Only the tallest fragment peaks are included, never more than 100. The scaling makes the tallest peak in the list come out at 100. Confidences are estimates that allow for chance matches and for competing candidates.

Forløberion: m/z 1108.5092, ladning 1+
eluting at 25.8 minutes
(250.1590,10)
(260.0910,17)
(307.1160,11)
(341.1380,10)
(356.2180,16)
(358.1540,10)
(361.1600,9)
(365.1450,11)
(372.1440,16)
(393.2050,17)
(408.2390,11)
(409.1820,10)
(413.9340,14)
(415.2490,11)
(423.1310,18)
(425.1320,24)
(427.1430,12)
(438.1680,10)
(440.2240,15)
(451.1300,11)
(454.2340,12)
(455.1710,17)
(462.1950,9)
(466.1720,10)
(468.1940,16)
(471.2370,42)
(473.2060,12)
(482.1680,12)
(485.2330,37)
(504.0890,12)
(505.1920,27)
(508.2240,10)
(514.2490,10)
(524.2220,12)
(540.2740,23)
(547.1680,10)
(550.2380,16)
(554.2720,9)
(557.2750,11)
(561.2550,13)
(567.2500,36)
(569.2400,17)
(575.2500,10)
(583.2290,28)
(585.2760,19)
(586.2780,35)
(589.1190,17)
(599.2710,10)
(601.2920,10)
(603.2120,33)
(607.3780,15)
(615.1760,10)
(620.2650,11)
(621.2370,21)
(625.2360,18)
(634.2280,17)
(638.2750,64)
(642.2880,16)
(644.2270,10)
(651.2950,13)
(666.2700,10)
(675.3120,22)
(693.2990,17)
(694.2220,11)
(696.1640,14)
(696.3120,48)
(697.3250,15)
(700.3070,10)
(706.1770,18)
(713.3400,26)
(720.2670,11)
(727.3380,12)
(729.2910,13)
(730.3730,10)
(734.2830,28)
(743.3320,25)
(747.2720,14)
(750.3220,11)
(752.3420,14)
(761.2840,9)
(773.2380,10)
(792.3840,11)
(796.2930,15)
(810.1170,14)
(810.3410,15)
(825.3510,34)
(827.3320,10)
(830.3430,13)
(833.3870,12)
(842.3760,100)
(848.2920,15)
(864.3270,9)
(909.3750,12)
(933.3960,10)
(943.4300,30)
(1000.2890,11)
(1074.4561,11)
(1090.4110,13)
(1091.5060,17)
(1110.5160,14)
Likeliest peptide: EEVINQETF
How sure: 98%
Mods: none | Chemical formula: C48H73N11O19 | Monoisotopic mass: 1107.5084 Da | Share of listed intensity explained: 32% | Bond coverage: 6 of 8 | Protein: Rap guanine nucleotide exchange factor 2 (RAPGEF2, Q9Y4G8) | Protein positions: 761-769 | Precursor neutral mass: 1107.502 Da | Order not fixed by the main ion series: E1-V3
Interpreted peaks:
* 358.15 = b3+
* 372.14 = int(NQE)
* 471.24 = b4+
* 485.23 = int(INQE)
* 524.22 = y4+
* 567.25 = b5-H2O+
* 585.28 = b5+
* 620.27 = y5-H2O+
* 621.24 = y5-NH3+
* 638.28 = y5+
* 696.31 = b6-NH3+
* 697.33 = b6-NH3+ isotope
* 713.34 = b6+
* 825.35 = b7-NH3+
* 833.39 = y7-NH3+
* 842.38 = b7+
* 943.43 = b8+
* 1091.51 = prec-NH3+

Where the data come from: The sample is from Homo sapiens. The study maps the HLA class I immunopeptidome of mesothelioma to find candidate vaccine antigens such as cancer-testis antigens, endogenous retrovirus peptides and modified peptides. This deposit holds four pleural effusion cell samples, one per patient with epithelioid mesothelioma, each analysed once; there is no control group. Pleural effusion cells lysed; HLA class I complexes immunoprecipitated with W6/32 on Protein A resin, eluted with 10% acetic acid, filtered through a 5 kDa cutoff; Evosep One Whisper 20 SPD, timsTOF Pro 2 DDA with iRT peptides. Enzyme field: none; sample not digested. MS used: Bruker Daltonics timsTOF series.